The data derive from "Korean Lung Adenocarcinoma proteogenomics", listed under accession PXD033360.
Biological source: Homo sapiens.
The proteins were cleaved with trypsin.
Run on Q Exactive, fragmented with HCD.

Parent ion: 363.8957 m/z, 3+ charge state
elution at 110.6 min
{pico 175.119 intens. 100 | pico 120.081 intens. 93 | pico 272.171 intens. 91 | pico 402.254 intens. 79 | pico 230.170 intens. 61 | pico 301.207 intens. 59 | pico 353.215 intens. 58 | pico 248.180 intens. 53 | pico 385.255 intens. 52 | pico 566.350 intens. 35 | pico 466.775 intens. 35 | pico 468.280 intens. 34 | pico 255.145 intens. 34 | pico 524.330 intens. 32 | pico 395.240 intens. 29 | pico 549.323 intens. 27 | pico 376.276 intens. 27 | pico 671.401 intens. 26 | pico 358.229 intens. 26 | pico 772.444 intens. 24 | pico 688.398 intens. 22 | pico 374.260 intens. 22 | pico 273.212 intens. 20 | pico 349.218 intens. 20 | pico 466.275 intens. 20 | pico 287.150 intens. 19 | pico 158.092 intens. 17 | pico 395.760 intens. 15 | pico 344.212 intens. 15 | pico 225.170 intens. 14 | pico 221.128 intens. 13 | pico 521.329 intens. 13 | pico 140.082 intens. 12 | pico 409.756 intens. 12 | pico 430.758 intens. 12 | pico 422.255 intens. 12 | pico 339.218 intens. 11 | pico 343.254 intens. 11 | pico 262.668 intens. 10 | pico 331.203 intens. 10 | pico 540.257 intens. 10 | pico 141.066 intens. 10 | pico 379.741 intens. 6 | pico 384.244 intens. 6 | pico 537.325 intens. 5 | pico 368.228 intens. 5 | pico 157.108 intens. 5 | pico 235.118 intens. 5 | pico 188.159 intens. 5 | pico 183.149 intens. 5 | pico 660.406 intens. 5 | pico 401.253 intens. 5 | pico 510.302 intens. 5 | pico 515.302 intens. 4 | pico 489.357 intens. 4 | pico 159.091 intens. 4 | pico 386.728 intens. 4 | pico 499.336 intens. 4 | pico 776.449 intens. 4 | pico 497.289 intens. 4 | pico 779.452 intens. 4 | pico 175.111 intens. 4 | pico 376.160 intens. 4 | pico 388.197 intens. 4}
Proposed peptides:
1. (tmt)-ATFRLPR (99%)
Mods: a TMT 6/10/11-plex tag on the N-terminus; Chemical formula: C47[13C]4H85N14[15N]O11; Matched intensity: 66%; Cleavages seen: 6 of 6; From protein: TBC1 domain family member 9B (TBC1D9B, Q66K14); Organism: Homo sapiens; Precursor neutral mass: 1088.665 Da; Residues whose order the peaks leave open: none
Annotation:
175.119 y1
272.171 y2
385.255 y3
395.240 y6 2+
301.207 b1
402.254 b2
549.323 b3
353.215 b4 2+
409.756 b5 2+
157.108 y1-H2O
158.092 y1-NH3
255.145 y2-NH3
368.228 y3-NH3
524.330 y4-NH3
262.668 y4-NH3 2+
671.401 y5-NH3
772.444 y6-NH3
386.728 y6-NH3 2+
384.244 b2-H2O
688.398 b4-NH3
344.212 b4-H2O 2+
273.212 a1
374.260 a2
521.329 a3
120.081 immonium F
230.170 intact tag